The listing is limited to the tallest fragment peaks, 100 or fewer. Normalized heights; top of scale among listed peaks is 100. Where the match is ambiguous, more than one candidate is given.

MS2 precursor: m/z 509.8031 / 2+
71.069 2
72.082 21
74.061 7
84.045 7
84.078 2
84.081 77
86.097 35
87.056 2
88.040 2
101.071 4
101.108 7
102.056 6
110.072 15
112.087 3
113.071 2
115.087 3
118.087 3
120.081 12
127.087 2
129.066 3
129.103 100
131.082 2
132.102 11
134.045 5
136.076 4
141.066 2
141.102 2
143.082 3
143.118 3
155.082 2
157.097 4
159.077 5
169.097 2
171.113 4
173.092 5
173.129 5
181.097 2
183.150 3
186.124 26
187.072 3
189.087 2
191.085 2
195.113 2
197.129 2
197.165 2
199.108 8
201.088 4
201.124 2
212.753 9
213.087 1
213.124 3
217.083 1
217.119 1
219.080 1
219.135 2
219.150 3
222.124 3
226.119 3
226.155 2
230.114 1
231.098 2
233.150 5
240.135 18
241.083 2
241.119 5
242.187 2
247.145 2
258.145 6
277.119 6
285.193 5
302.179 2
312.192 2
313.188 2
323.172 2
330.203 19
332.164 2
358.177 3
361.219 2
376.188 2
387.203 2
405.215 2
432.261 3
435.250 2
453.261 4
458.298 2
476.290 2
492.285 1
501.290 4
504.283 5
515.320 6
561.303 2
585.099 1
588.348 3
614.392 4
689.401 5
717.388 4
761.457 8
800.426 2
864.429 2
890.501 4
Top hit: KEFVGKPTI, probability 99%
Mass error: +5.7 ppm; Intensity explained: 48%; Bonds covered: 8 of 8; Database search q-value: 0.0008; Neutral mass: 1017.592 Da; Order not fixed by the main ion series: none
Fragment matches: 72.082 is immonium V, 74.061 is immonium T, 84.045 is immonium E-H2O, 84.081 is immonium K-NH3, 86.097 is immonium L/I, 101.108 is a1, 102.056 is immonium E, 120.081 is immonium F, 132.102 is y1, 233.150 is y2, 240.135 is b2-H2O, 241.119 is b2-NH3, 258.145 is b2, 285.193 is int. VGK, 312.192 is y3-H2O, 330.203 is y3, 358.177 is int. EFV-H2O, 376.188 is int. EFV, 387.203 is b3-H2O, 405.215 is b3, 432.261 is int. FVGK, 435.250 is b8-H2O++, 458.298 is y4, 476.290 is a4, 501.290 is parent-NH3++, 504.283 is b4, 515.320 is y5, 561.303 is b5, 614.392 is y6, 689.401 is b6, 761.457 is y7, 890.501 is y8

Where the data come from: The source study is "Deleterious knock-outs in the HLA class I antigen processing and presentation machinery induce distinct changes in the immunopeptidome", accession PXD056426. The origin of the sample is Homo sapiens. The peptides were measured without protease digestion. MS/MS on Q Exactive HF, fragmentation by HCD.